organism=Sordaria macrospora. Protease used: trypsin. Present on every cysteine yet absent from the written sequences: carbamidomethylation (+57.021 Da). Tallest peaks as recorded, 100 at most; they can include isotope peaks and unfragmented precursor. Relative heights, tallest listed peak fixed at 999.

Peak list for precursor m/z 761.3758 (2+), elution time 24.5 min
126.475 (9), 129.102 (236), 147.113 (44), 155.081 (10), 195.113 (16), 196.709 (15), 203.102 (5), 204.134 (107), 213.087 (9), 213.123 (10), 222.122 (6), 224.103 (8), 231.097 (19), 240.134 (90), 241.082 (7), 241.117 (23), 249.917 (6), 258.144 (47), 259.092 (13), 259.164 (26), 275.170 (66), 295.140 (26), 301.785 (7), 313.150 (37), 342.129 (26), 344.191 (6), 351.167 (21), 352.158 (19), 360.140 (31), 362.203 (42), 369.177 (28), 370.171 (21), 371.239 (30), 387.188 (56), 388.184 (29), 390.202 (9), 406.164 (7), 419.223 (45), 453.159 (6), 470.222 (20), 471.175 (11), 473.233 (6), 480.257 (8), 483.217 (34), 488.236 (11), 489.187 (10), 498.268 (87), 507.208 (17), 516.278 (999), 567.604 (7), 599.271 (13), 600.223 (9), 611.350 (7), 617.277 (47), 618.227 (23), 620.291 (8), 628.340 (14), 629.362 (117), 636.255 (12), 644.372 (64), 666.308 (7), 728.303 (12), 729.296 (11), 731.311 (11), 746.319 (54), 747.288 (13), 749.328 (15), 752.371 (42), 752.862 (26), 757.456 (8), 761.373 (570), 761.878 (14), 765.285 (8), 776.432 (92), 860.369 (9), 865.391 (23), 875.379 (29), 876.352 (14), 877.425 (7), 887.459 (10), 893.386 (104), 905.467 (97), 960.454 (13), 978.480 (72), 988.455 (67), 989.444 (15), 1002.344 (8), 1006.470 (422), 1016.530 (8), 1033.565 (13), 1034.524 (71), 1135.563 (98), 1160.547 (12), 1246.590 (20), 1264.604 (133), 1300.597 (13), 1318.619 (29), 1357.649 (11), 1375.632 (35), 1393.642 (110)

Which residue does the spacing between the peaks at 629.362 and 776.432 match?
The gap is 147.070, which matches phenylalanine (F), residue mass 147.068.

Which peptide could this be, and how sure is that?
KEETEEFIPGSAGK - 0.99

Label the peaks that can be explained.
147.113 y1
204.134 y2
275.170 y3
362.203 y4
419.223 y5
516.278 y6
629.362 y7
776.432 y8
905.467 y9
1034.524 y10
1135.563 y11
1264.604 y12
1393.642 y13
258.144 b2
387.188 b3
488.236 b4
617.277 b5
746.319 b6
893.386 b7
1006.470 b8
1160.547 b10
1318.619 b12
1375.632 b13
129.102 y1-H2O
344.191 y4-H2O
498.268 y6-H2O
611.350 y7-H2O
887.459 y9-H2O
1246.590 y12-H2O
240.134 b2-H2O
241.117 b2-NH3
369.177 b3-H2O
470.222 b4-H2O
599.271 b5-H2O
728.303 b6-H2O
729.296 b6-NH3
875.379 b7-H2O
876.352 b7-NH3
988.455 b8-H2O
989.444 b8-NH3
1300.597 b12-H2O
865.391 a7
978.480 a8
752.371 precursor-H2O++
752.862 precursor-NH3++
761.373 precursor++
155.081 int. PG
203.102 int. ET-CO
213.087 int. ET-H2O
231.097 int. ET
241.082 int. EE-H2O
259.092 int. EE
313.150 int. PGSA
342.129 int. EET-H2O
360.140 int. EET
370.171 int. PGSAG
390.202 int. EFI
507.208 int. TEEF
761.878 precursor++ isotope

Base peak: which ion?
Assignment for m/z 516.278: y6, i.e. the last 6 residues (PGSAGK), charge 1+.

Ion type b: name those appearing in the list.
b2, b3, b4, b5, b6, b7, b8, b10, b12 and b13.

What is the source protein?
Hyaluronan/mRNA-binding protein domain-containing protein (SMACR_05296, A0A8S8ZNC7), residues 222 to 235.

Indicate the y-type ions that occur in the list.
y1, y2, y3, y4, y5, y6, y7, y8, y9, y10, y11, y12 and y13.